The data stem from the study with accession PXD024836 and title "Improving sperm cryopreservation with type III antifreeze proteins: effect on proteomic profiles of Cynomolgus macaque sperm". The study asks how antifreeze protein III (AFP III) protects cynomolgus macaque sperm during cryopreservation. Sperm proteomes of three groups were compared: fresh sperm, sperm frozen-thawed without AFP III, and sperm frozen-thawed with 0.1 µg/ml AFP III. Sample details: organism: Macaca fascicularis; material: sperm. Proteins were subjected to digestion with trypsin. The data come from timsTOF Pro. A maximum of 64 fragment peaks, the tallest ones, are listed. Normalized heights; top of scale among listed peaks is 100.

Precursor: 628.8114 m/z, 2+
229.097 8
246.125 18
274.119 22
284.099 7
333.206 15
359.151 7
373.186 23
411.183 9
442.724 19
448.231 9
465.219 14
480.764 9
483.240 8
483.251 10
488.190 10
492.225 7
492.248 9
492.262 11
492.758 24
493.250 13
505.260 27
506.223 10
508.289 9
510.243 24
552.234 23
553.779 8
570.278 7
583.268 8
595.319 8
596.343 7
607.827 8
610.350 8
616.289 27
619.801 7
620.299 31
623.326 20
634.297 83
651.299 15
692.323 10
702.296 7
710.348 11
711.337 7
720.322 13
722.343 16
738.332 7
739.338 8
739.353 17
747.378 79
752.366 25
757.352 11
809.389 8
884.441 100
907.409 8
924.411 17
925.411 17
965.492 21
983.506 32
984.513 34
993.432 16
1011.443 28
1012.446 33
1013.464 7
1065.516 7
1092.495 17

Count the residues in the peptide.
It has 11 residues.

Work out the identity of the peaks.
333.21 (y3 +SVK), 448.23 (y4 +D), 505.26 (y5 +G), 634.30 (y6 +E), 747.38 (y7 +I), 884.44 (y8 +H), 442.72 (y8++), 983.51 (y9 +V), 492.26 (y9++), 274.12 (b2 +C[Carbamidomethyl]L), 373.19 (b3 +V), 510.24 (b4 +H), 623.33 (b5 +I), 752.37 (b6 +E), 809.39 (b7 +G), 924.41 (b8 +D), 1011.44 (b9 +S), 506.22 (b9++), 616.29 (y6-H2O), 965.49 (y9-H2O), 483.25 (y9-H2O++), 492.23 (b4-H2O), 993.43 (b9-H2O), 1092.50 (b10-H2O), 246.13 (a2), 619.80 (p-H2O++), 620.30 (p-NH3++), 359.15 (internal-GDSV), 925.41 (b8 iso1), 984.51 (y9 iso1), 1012.45 (b9 iso1)

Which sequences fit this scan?
C[Carbamidomethyl]LVHIEGDSVK
Match confidence: very high, 99%

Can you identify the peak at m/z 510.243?
At m/z 510.243: b4, corresponding to the first 4 residues (CLVH), charge 1+.

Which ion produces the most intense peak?
Peak at m/z 884.441, assigned y8: the last 8 residues (HIEGDSVK), charge 1+.

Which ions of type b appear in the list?
b2, b3, b4, b5, b6, b7, b8 and b9.